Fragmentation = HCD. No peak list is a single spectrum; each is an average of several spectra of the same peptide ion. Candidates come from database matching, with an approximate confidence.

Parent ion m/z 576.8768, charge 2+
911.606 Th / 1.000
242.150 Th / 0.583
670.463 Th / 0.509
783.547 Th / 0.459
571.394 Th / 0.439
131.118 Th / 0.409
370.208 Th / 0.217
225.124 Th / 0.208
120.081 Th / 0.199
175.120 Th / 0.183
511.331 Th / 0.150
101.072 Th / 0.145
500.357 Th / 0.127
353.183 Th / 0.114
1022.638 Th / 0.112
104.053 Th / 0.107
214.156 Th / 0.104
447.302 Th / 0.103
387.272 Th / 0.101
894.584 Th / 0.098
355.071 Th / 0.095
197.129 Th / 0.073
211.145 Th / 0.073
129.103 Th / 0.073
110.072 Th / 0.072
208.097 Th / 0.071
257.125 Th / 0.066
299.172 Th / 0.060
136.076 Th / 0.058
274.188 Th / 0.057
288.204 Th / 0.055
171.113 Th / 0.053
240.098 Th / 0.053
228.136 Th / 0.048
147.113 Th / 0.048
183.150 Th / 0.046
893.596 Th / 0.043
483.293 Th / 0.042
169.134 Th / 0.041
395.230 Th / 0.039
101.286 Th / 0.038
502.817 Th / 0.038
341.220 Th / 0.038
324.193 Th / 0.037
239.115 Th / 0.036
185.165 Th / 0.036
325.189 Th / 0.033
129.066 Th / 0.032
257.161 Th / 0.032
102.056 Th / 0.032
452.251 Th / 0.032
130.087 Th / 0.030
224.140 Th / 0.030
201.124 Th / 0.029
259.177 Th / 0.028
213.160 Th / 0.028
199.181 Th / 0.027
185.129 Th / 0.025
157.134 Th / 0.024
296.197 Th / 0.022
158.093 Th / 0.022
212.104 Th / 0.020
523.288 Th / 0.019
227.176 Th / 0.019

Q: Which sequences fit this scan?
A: LQQLVALLVR
Posterior probability: 99%

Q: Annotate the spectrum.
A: 911.606 -> y8, 242.150 -> b2, 670.463 -> y6, 783.547 -> y7, 571.394 -> y5, 370.208 -> b3, 225.124 -> b2-NH3, 175.120 -> y1, 101.072 -> imm(Q), 500.357 -> y4, 353.183 -> b3-NH3, 1022.638 -> y9-NH3, 214.156 -> a2, 387.272 -> y3, 894.584 -> y8-NH3, 257.125 -> int(QQ), 274.188 -> y2, 171.113 -> int(VA), 483.293 -> b4, 341.220 -> int(QLV), 185.165 -> int(LV-CO), 257.161 -> y2-NH3, 224.140 -> b2-H2O, 213.160 -> int(LV), 199.181 -> int(LL-CO), 185.129 -> int(AL), 157.134 -> int(AL-CO), 158.093 -> y1-NH3, 227.176 -> int(LL)